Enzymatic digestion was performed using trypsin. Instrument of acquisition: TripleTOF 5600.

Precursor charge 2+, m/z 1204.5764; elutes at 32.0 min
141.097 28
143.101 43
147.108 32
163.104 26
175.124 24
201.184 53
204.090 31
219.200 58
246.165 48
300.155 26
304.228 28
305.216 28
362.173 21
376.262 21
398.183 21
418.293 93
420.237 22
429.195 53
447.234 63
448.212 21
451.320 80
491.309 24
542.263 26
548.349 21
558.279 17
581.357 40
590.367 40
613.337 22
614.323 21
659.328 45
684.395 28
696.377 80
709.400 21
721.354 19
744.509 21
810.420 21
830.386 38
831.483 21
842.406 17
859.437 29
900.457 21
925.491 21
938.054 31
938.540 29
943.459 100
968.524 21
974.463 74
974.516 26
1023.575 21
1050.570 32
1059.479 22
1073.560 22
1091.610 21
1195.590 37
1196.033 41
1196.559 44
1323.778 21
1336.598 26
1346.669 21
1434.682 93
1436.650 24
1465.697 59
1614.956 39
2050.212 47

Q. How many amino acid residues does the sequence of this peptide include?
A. Number of residues: 18.

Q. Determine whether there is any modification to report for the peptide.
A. Yes. Reportable: an iTRAQ 8-plex tag on the N-terminus.

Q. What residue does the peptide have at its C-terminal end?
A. R (arginine).

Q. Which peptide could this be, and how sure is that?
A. (+304.21)-IYDYDVYNDLGNPDSNAR
Match confidence: 0.99

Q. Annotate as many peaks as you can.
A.
b1+: 418.293
y4+: 447.234
b2+: 581.357
b3+: 696.377
y8+: 830.386
b4+: 859.437
y9+: 943.459
b5+: 974.463
b6+: 1073.560
parent-NH3++: 1196.033
y13+: 1434.682
b9+: 1465.697

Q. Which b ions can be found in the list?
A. b1, b2, b3, b4, b5, b6 and b9.